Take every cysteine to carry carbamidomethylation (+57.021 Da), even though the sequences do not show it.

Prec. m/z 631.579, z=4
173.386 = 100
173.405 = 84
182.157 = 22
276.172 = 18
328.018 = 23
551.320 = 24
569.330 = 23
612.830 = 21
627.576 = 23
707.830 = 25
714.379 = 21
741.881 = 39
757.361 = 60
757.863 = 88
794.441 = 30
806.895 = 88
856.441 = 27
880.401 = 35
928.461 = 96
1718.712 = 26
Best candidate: PLGLTSVGSVVVIHHM(ox)PGYDEATK
Probability correct: 85%
Elemental formula: C112H179N29O35S; Explained intensity: 57%; Bonds covered: 7 of 23; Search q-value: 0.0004; From protein: Carboxymethylenebutenolidase (clcD2, A0A0D8FRK6); Residues the ladder does not order: P1-S6, G8-S9, I13-M16, P17-K24
Peak assignments: 928.461 [y17^2+] | 757.863 [y13^2+ isotope] | 806.895 [y14^2+] | 757.361 [y13^2+] | 880.401 [y8] | 794.441 [b9-H2O] | 856.441 [y15^2+] | 707.830 [y12^2+] | 551.320 [b6-H2O] | 569.330 [b6]

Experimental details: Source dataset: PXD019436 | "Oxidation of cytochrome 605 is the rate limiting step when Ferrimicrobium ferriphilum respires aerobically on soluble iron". The sample originates from Ferrimicrobium acidiphilum DSM 19497. Conditions of this sample: run type: fraction series; strain: DSM 19497; material: cells; fraction: basic reverse phase fraction 05. Cleaved with trypsin. The mass spectrometer used was Orbitrap Fusion, with HCD as the fragmentation method.